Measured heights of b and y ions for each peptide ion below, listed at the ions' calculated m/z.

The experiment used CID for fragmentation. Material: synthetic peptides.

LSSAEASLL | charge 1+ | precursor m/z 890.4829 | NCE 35
359.1925,2 [b4]
488.2351,6 [b5]
532.2977,4 [y5]
559.2722,14 [b6]
603.3348,2 [y6]
646.3043,19 [b7]
690.3668,2 [y7]
759.3883,100 [b8]
777.3989,4 [y8]

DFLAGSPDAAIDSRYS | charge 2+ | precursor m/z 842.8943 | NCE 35
263.1026,6 [b2]
269.1132,1 [y2]
376.1867,15 [b3]
425.2143,4 [y3]
447.2238,11 [b4]
499.2329,2 [y9^2]
504.2453,5 [b5]
512.2463,17 [y4]
547.7593,3 [y10^2]
591.2773,28 [b6]
619.7860,2 [y12^2]
627.2733,41 [y5]
655.3046,9 [y13^2]
708.8413,10 [b14^2]
711.8466,19 [y14^2]
740.3574,20 [y6]
785.3808,5 [y15^2]
790.3730,30 [b15^2]
803.3570,3 [b8]
811.3945,18 [y7]
874.3941,5 [b9]
882.4316,9 [y8]
945.4312,10 [b10]
997.4585,3 [y9]
1058.5153,21 [b11]
1094.5112,100 [y10]
1173.5422,7 [b12]
1181.5433,17 [y11]
1238.5648,45 [y12]
1260.5742,3 [b13]
1309.6019,19 [y13]
1416.6754,4 [b14]
1422.6859,1 [y14]

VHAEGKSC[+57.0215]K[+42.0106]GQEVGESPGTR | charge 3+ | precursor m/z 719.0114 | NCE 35
237.1346,13 [b2]
276.1666,1 [y2]
308.1717,3 [b3]
355.1850,1 [b7^2]
401.7063,3 [y8^2]
430.2408,8 [y4]
435.2003,2 [b8^2]
437.2143,4 [b4]
517.2729,13 [y5]
520.2531,5 [b9^2]
530.2569,2 [y10^2]
548.7639,1 [b10^2]
558.7676,2 [y11^2]
612.7932,9 [b11^2]
622.3307,5 [b6]
643.8204,5 [y12^2]
646.3155,7 [y6]
677.3145,24 [b12^2]
703.3369,38 [y7]
709.3628,45 [b7]
726.8486,2 [b13^2]
755.3594,2 [b14^2]
767.3517,2 [y14^2]
802.4053,17 [y8]
819.8807,12 [b15^2]
831.3992,2 [y15^2]
859.9100,14 [y16^2]
863.3967,6 [b16^2]
869.3934,2 [b8]
911.9230,2 [b17^2]
924.4313,19 [y17^2]
931.4479,11 [y9]
940.4338,2 [b18^2]
959.9498,100 [y18^2]
1028.4792,2 [y19^2]
1039.4989,3 [b9]
1059.5065,2 [y10]
1096.5204,2 [b10]
1116.5280,4 [y11]
1533.6962,1 [y14]

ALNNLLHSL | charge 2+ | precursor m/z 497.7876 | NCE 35
185.1284,15 [b2]
219.1339,10 [y2]
299.1714,8 [b3]
356.1928,34 [y3]
388.7243,100 [b7^2]
405.7271,61 [y7^2]
413.2143,9 [b4]
432.2403,52 [b8^2]
462.2691,13 [y8^2]
469.2769,85 [y4]
526.2984,29 [b5]
582.3610,11 [y5]
639.3824,15 [b6]
696.4039,14 [y6]
776.4413,11 [b7]
810.4468,54 [y7]
863.4734,11 [b8]